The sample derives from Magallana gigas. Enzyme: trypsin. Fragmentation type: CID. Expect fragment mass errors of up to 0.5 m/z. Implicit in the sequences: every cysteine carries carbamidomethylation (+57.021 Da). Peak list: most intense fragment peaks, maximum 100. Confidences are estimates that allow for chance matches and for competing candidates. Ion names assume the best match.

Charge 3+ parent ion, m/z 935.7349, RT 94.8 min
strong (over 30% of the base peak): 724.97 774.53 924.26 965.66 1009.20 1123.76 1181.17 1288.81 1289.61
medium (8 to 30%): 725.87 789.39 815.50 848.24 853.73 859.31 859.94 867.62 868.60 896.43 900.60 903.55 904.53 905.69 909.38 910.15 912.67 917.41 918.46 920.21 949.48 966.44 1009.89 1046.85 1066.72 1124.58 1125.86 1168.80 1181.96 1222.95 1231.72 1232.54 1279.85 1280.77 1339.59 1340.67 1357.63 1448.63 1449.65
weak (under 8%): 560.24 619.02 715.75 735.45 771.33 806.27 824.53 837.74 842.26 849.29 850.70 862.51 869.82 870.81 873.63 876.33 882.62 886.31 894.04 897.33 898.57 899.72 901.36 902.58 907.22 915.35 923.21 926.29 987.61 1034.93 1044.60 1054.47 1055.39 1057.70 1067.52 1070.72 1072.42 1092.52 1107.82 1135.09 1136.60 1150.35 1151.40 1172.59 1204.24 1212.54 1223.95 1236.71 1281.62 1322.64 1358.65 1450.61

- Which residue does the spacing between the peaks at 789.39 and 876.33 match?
  The peaks are 86.94 apart, matching serine (S) with residue mass 87.03.

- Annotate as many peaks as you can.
  b5 (560.24), y12²⁺ (724.97), b7-H2O (771.33), y13²⁺ (774.53), b7 (789.39), y6 (848.24), y6 isotope (849.29), y14²⁺ (867.62), b8 (876.33), y7 (949.48), y16²⁺ (965.66), y17²⁺ (1009.20), b10-H2O (1054.47), y18²⁺ (1066.72), b10 (1072.42), y19²⁺ (1123.76), y20²⁺ (1181.17), y21²⁺ (1231.72), y22²⁺ (1288.81), b12-H2O (1339.59), b12 (1357.63), b12 isotope (1358.65), y12 (1448.63), y12 isotope (1449.65)

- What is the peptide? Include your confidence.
  TQNTDNDSPVWVPDSEATLCMHCK
Reliability: 99%
Not ruled out: nothing close

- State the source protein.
  Pleckstrin-like protein domain-containing family F member 2 (CGI_10007103, K1P8I1), residues 140 to 163 (not unique: other genes encoding it, 1).